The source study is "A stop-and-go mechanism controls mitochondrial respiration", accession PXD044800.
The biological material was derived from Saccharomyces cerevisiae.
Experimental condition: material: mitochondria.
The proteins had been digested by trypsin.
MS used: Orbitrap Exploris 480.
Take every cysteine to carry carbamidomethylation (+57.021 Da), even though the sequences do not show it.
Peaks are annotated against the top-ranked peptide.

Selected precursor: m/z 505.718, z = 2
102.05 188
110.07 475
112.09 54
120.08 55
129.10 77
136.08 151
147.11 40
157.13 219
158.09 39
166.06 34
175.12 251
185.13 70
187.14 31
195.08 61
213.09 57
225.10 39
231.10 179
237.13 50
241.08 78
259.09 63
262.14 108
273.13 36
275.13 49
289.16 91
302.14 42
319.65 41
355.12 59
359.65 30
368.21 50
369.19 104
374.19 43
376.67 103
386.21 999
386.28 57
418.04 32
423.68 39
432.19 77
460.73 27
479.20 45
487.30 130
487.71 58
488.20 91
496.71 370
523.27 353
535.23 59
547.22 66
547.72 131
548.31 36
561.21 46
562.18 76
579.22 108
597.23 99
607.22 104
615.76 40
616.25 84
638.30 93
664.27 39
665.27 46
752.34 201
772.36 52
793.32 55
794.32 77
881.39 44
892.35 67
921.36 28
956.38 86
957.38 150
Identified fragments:
- 175.12: y1
- 289.16: y2
- 386.21: y3
- 523.27: y4
- 262.14: y4(2+)
- 638.30: y5
- 319.65: y5(2+)
- 752.34: y6
- 376.67: y6(2+)
- 881.39: y7
- 259.09: b2
- 158.09: y1-NH3
- 369.19: y3-NH3
- 432.19: y7-H2O(2+)
- 241.08: b2-H2O
- 355.12: b3-H2O
- 607.22: b5-H2O
- 102.05: a1
- 231.10: a2
- 496.71: parent-H2O(2+)
- 110.07: imm H
- 112.09: imm R-NH3
ID: EENDHPNR (confident)
Molecular formula: C39H59N15O17; Calculated mass: 1009.4213 Da; Bond coverage: 7 of 7; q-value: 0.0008; Organism: Saccharomyces cerevisiae; Observed mass: 1009.421 Da; Cleavage: one end was not made by the enzyme